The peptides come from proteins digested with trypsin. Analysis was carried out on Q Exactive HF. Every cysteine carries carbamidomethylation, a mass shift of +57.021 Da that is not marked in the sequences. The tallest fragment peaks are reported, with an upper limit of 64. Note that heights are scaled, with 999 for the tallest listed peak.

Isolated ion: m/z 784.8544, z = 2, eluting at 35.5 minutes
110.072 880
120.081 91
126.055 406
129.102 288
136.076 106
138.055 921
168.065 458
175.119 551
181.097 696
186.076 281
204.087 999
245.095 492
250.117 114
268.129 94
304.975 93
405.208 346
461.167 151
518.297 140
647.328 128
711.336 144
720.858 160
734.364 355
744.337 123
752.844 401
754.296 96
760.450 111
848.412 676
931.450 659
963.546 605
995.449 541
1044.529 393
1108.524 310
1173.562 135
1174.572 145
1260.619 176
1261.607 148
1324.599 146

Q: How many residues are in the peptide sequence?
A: 13 residues long.

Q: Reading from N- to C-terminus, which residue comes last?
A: Arginine (R).

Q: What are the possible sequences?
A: M(+15.99)PSEIM(+15.99)NSELTER (secure, 99%)

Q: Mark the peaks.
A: 181.097 [b2-CH4SO], 848.412 [y7], 931.450 [y8-CH4SO], 175.119 [y1], 995.449 [y8], 245.095 [b2], 752.844 [precursor-CH4SO++], 1044.529 [y9-CH4SO], 734.364 [y6], 405.208 [y3], 1108.524 [y9], 461.167 [b4], 1324.599 [y11], 711.336 [y12++], 518.297 [y4], 647.328 [y5], 268.129 [b3-CH4SO]